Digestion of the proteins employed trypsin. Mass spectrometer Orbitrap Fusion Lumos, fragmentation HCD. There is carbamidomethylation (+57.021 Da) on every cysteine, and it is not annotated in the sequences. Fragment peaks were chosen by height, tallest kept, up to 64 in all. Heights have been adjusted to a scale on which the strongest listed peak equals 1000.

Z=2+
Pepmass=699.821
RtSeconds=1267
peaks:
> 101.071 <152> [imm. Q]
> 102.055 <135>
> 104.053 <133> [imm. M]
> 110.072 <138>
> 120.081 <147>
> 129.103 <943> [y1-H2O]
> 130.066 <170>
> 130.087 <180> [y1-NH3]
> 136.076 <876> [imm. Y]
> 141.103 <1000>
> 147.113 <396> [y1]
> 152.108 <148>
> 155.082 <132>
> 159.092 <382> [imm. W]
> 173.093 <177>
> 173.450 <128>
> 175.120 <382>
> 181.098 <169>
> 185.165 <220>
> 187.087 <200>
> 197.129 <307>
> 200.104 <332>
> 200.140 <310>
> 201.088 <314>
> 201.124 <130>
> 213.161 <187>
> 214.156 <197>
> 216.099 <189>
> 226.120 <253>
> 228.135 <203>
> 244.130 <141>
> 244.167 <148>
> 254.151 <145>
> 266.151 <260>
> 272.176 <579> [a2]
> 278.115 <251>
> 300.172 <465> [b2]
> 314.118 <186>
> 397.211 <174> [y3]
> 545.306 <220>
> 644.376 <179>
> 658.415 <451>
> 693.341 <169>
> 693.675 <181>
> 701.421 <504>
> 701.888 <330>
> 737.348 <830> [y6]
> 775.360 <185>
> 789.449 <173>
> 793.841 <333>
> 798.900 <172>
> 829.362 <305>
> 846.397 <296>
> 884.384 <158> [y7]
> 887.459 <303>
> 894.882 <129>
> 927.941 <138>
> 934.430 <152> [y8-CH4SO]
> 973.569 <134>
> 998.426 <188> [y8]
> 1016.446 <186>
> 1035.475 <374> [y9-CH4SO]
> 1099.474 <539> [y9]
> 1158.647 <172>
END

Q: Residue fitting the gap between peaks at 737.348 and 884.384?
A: The observed gap, 147.036, agrees with the residue mass of methionine (M) with oxidation, 147.035.

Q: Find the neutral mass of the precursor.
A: It is 1397.627 Da, since (m/z − 1.00728) × 2 gives that value.

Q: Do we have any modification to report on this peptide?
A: Yes (oxidation on M5).

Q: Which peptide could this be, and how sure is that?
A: IWTNM(ox)PQDSYK [0.99]